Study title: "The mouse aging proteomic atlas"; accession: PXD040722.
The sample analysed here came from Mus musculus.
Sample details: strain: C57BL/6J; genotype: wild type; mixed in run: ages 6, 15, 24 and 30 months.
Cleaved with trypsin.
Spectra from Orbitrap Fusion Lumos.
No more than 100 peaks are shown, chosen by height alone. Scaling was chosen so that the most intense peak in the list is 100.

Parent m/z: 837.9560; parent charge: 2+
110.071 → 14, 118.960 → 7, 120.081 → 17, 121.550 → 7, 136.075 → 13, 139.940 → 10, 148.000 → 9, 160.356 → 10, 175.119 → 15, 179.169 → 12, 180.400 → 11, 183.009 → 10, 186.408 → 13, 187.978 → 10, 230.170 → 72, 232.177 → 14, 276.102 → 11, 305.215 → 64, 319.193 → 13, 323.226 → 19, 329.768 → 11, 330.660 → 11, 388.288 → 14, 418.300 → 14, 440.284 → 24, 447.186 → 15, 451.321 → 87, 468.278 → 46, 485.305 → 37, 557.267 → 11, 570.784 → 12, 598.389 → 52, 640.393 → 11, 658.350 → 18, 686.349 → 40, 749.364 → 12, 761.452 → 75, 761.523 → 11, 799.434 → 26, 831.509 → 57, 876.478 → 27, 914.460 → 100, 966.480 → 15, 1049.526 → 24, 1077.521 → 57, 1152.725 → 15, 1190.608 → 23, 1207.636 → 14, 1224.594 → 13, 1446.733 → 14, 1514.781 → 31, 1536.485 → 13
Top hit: (tmtpro)-YW(diox)LDYFK(tmtpro)
Certainty: fairly confident
Calculated mass: 1673.8950 Da
Error: +1.4 ppm
Intensity explained: 57%
Backbone bonds with an ion: 6 of 6
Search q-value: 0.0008
Organism: Mus musculus
Precursor neutral mass: 1673.897 Da
Marked peaks: y1 +K(tmtpro) 451.321, y2 +F 598.389, y3 +Y 761.452, y4 +D 876.478, y6 +W(diox)L 1207.636, b1 +(tmtpro)-Y 468.278, b2 +W(diox) 686.349, b3 +L 799.434, b4 +D 914.460, b5 +Y 1077.521, b6 +F 1224.594, y6-NH3 1190.608, a1 440.284, a2 658.350, a5 1049.526, internal W(diox)LD 447.186, immonium F 120.081, immonium Y 136.075, tag ion 305.215